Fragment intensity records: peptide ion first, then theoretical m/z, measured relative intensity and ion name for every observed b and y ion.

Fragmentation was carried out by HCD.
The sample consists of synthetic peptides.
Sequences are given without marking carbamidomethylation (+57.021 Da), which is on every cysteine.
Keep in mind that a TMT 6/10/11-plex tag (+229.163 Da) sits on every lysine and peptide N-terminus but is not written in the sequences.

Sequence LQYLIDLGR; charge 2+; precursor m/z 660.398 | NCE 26
175.119,10 (y_1+)|232.140,2 (y_2+)|343.254,12 (b_1+)|345.224,100 (y_3+)|460.251,2 (y_4+)|
471.313,8 (b_2+)|573.336,1 (y_5+)|634.376,5 (b_3+)|686.420,2 (y_6+)|747.460,5 (b_4+)|
849.483,3 (y_7+)|860.544,3 (b_5+)|975.571,33 (b_6+)

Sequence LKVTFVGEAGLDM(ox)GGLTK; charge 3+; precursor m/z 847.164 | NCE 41
343.254,20 (b_1+)|350.760,22 (b_2++)|376.276,77 (y_1+)|400.294,27 (b_3++)|450.818,83 (b_4++)|
477.323,87 (y_2+)|524.352,91 (b_5++)|573.886,54 (b_6++)|590.407,22 (y_3+)|602.397,61 (b_7++)|
647.429,30 (y_4+)|666.918,100 (b_8++)|700.512,31 (b_2+)|702.437,32 (b_9++)|704.450,62 (y_5+)|
730.948,43 (b_10++)|787.490,39 (b_11++)|799.581,21 (b_3+)|845.003,14 (b_12++)|851.486,5 (y_6+)|
900.628,16 (b_4+)|966.513,3 (y_7+)|1047.697,15 (b_5+)|1146.765,11 (b_6+)|1203.786,6 (b_7+)|
1332.829,7 (b_8+)

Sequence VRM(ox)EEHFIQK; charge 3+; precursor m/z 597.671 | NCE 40
243.174,7 (b_2++)|252.671,1 (y_2++)|309.213,2 (y_3++)|329.239,7 (b_1+)|376.276,58 (y_1+)|
381.212,3 (b_4++)|445.734,10 (b_5++)|451.276,5 (y_5++)|485.340,5 (b_2+)|504.334,100 (y_2+)|
514.263,18 (b_6++)|515.798,1 (y_6++)|587.797,7 (b_7++)|617.418,82 (y_3+)|644.339,1 (b_8++)|
708.369,2 (b_9++)|761.418,2 (b_4+)|764.487,47 (y_4+)|890.460,3 (b_5+)|901.546,10 (y_5+)|
1027.519,3 (b_6+)|1030.588,3 (y_6+)|1159.631,3 (y_7+)

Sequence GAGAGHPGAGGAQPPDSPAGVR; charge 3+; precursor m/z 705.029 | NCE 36
175.119,7 (y_1+)|331.209,1 (y_3+)|340.688,27 (b_6++)|358.229,3 (b_2+)|389.214,4 (b_7++)|
399.709,5 (y_8++)|415.250,2 (b_3+)|417.725,24 (b_8++)|448.235,28 (y_9++)|453.243,15 (b_9++)|
481.754,12 (b_10++)|486.287,9 (b_4+)|499.299,8 (y_5+)|510.265,31 (b_11++)|543.309,48 (b_5+)|
545.783,29 (b_12++)|586.331,55 (y_6+)|609.812,40 (b_13++)|680.368,75 (b_6+)|701.358,8 (y_7+)|
717.360,15 (y_16++)|764.379,2 (b_16++)|798.410,24 (y_8+)|834.442,1 (b_8+)|878.430,8 (y_20++)|
895.463,100 (y_9+)|905.479,1 (b_9+)|1019.522,2 (b_11+)|1023.522,10 (y_10+)|1090.559,4 (b_12+)|
1094.559,5 (y_11+)|1151.580,7 (y_12+)|1208.602,15 (y_13+)|1218.618,8 (b_13+)|1279.639,6 (y_14+)|
1336.660,8 (y_15+)|1433.713,10 (y_16+)

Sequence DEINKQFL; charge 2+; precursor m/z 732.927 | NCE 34
132.102,3 (y_1+)|279.170,3 (y_2+)|345.197,78 (b_1+)|407.229,1 (y_3+)|474.240,76 (b_2+)|
529.816,50 (b_5++)|587.324,34 (b_3+)|593.845,100 (b_6++)|667.379,48 (b_7++)|701.367,29 (b_4+)|
764.487,15 (y_4+)|878.530,21 (y_5+)|991.614,12 (y_6+)|1058.625,2 (b_5+)|1120.656,12 (y_7+)

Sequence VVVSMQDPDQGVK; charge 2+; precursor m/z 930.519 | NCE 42
329.239,100 (b_1+)|376.276,44 (y_1+)|428.307,71 (b_2+)|475.344,8 (y_2+)|527.375,27 (b_3+)|
532.366,16 (y_3+)|614.407,20 (b_4+)|660.424,15 (y_4+)|745.448,3 (b_5+)|775.451,3 (y_5+)|
872.504,21 (y_6+)|873.507,13 (b_6+)|987.531,1 (y_7+)|988.534,8 (b_7+)

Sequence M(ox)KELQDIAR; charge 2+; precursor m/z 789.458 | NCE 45
175.119,88 (y_1+)|246.156,15 (y_2+)|359.240,100 (y_3+)|474.267,11 (y_4+)|601.359,5 (y_8++)|
602.326,7 (y_5+)|610.341,1 (b_6++)|715.410,23 (y_6+)|844.452,11 (y_7+)|1201.710,9 (y_8+)

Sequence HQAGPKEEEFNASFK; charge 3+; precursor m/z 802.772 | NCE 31
367.229,60 (b_1+)|376.276,60 (y_1+)|495.288,60 (b_2+)|523.344,20 (y_2+)|566.325,40 (b_3+)|
603.853,20 (b_7++)|610.376,40 (y_3+)|623.346,40 (b_4+)|668.375,60 (b_8++)|681.413,40 (y_4+)|
732.896,60 (b_9++)|795.456,20 (y_5+)|806.430,40 (b_10++)|863.452,60 (b_11++)|892.485,40 (y_11++)|
898.970,40 (b_12++)|920.996,100 (y_12++)|942.525,40 (y_6+)|956.514,80 (y_13++)|1020.544,80 (y_14++)|
1071.567,40 (y_7+)

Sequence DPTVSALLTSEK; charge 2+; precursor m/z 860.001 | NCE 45
345.197,100 (b_1+)|376.276,32 (y_1+)|442.250,7 (b_2+)|505.318,8 (y_2+)|543.298,21 (b_3+)|
592.350,14 (y_3+)|642.366,12 (b_4+)|693.398,15 (y_4+)|729.398,17 (b_5+)|800.435,17 (b_6+)|
806.482,7 (y_5+)|913.519,9 (b_7+)|919.566,3 (y_6+)|990.603,3 (y_7+)|1026.603,2 (b_8+)|
1077.635,4 (y_8+)

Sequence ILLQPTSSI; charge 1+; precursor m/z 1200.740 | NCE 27
343.254,8 (b_1+)|456.338,16 (b_2+)|504.266,12 (y_5+)|569.422,29 (b_3+)|632.325,4 (y_6+)|
697.481,100 (b_4+)|794.534,1 (b_5+)|858.493,2 (y_8+)|895.581,6 (b_6+)|982.613,7 (b_7+)|
1069.646,7 (b_8+)

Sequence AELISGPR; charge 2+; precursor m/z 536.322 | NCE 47
175.119,21 (y_1+)|272.172,10 (y_2+)|301.207,24 (b_1+)|329.193,11 (y_3+)|416.225,10 (y_4+)|
430.250,100 (b_2+)|529.309,5 (y_5+)|543.334,66 (b_3+)|642.393,12 (y_6+)|656.418,13 (b_4+)|
743.450,6 (b_5+)|771.436,5 (y_7+)|800.472,3 (b_6+)